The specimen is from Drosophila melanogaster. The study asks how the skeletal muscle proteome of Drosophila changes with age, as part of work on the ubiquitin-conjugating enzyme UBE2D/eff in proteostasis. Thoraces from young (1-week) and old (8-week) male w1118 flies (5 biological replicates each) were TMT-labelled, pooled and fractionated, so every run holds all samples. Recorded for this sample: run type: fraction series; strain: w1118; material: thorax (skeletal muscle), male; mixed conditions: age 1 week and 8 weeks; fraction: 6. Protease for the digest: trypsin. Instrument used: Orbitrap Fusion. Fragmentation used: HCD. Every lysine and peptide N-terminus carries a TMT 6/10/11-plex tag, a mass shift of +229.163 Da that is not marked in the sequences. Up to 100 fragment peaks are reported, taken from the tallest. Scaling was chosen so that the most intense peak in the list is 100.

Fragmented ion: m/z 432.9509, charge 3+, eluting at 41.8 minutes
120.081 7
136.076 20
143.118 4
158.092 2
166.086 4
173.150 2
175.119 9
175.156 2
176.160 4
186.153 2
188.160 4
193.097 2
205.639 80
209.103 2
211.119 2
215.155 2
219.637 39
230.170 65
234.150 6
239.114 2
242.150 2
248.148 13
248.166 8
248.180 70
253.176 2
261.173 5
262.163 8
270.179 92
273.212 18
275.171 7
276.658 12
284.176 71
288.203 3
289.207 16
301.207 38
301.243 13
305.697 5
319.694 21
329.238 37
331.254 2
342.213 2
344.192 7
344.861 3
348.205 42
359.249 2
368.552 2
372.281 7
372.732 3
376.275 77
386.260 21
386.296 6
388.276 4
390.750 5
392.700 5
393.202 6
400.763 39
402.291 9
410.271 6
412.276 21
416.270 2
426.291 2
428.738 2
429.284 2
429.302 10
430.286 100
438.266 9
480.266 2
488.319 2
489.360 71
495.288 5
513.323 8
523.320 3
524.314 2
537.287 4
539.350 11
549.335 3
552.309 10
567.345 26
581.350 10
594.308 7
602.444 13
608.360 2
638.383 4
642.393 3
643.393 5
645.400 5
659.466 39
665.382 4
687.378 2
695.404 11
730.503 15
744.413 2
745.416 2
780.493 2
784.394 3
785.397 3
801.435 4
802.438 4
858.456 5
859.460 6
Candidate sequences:
* VTHAGLLK, probability 0.99
Modified residues: only the fixed ones; Chemical formula: C54[13C]8H107N13[15N]2O14; Monoisotopic mass: 1295.8331 Da; Error: -1.7 ppm; Bond coverage: 7 of 7; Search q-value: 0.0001; Neutral mass: 1295.831 Da; Residues whose order the peaks leave open: none
Identified fragments: {"int HA": 209.103, "int TH-28": 211.119, "whole tag": 230.170, "int TH": 239.114, "int AGL": 242.150, "b3-18^2": 275.171, "b3^2": 284.176, "a1": 301.243, "b4^2": 319.694, "b1": 329.238, "b5^2": 348.205, "y1-17": 359.249, "y1": 376.275, "a2": 402.291, "b2-18": 412.276, "b2": 430.286, "y2": 489.360, "a3": 539.350, "b3-18": 549.335, "b3": 567.345, "y3": 602.444, "b4": 638.383, "y4": 659.466, "b5": 695.404, "y5": 730.503}